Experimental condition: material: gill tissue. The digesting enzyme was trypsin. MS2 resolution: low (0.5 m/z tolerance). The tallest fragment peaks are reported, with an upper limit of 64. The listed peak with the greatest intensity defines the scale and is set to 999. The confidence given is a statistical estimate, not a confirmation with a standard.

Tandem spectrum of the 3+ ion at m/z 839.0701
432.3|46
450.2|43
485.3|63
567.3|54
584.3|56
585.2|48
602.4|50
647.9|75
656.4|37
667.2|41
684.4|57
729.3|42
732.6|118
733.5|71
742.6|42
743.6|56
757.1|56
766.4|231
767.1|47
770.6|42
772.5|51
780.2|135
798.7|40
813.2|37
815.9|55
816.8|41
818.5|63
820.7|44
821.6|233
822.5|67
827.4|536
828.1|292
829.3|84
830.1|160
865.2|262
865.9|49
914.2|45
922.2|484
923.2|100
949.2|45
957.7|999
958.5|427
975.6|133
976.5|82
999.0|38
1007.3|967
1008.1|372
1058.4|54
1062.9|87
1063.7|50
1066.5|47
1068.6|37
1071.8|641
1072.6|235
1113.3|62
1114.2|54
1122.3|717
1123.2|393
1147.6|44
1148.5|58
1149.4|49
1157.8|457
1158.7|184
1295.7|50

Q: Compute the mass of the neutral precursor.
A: Take the m/z, subtract 1.00728, multiply what remains by 3, and you get 2514.188 Da.

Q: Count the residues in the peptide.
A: Number of residues: 24.

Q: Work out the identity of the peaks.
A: {"b5-H2O": 485.3, "b6-H2O": 584.3, "y12²⁺": 647.9, "y13²⁺": 729.3, "y22-H2O³⁺ or y22-NH3³⁺": 766.4, "y14²⁺": 780.2, "b9-NH3 or y15-H2O²⁺": 827.4, "y16²⁺": 865.2, "y17²⁺": 922.2, "y18²⁺": 957.7, "y19²⁺": 1007.3, "b11": 1058.4, "y20-H2O²⁺ or y20-NH3²⁺": 1062.9, "y10": 1066.5, "y20²⁺": 1071.8, "y21²⁺": 1122.3, "y22²⁺": 1157.8}

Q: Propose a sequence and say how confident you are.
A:
1) SNATEVANGITYDIYSHVSSSTAK: firm

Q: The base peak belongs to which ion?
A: m/z 957.7 is due to y18²⁺, that is, the last 18 residues (ANGITYDIYSHVSSSTAK), charge 2+.

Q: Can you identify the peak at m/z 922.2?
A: The peak at m/z 922.2 is assigned to y17²⁺, which represents the last 17 residues (NGITYDIYSHVSSSTAK), charge 2+.